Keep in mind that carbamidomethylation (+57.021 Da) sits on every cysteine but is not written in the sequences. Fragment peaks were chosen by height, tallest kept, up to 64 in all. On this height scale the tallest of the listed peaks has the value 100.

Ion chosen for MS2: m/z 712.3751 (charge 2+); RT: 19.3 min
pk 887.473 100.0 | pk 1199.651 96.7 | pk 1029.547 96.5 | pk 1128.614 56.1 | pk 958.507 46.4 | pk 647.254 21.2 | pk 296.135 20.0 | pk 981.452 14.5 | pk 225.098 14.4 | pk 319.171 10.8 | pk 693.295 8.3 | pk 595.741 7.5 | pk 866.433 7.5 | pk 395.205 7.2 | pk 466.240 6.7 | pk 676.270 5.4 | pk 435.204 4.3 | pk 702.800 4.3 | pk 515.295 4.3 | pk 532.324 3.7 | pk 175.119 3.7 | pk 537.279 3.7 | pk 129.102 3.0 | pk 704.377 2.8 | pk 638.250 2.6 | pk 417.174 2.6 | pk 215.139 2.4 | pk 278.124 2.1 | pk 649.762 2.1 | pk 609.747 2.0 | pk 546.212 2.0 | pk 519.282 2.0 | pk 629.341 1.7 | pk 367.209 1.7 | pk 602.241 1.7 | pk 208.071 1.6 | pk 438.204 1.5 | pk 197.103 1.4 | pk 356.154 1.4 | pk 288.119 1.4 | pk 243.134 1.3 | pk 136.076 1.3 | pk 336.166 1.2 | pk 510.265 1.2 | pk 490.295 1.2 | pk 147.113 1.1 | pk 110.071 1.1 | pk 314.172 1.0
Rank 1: SHAVAAPSGNPFLR (99%)
Precursor error: -0.8 ppm
Bonds covered: 7 of 13
From protein: mitochondrial processing peptidase (PPAR00522_LOCUS13793, A0A7S0V6E6)
Peptide ends: one end was not made by the enzyme
Peak identities:
| m/z | ion |
|---|---|
| 110.071 | immonium H |
| 175.119 | y1 |
| 197.103 | a2 |
| 225.098 | b2 |
| 278.124 | b3-H2O |
| 296.135 | b3 |
| 356.154 | PSGN internal |
| 367.209 | a4 |
| 395.205 | b4 |
| 438.204 | b10-NH3^2 |
| 466.240 | b5 |
| 515.295 | y4-NH3 |
| 532.324 | y4 |
| 537.279 | b6 |
| 629.341 | y5-NH3 |
| 887.473 | y8 |
| 958.507 | y9 |
| 1029.547 | y10 |
| 1128.614 | y11 |
| 1199.651 | y12 |

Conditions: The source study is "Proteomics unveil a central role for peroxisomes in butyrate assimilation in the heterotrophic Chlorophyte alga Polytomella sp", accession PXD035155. Sample species: Polytomella sp. SAG 198.80. Proteins were proteolysed with trypsin. Which instrument? Q Exactive HF.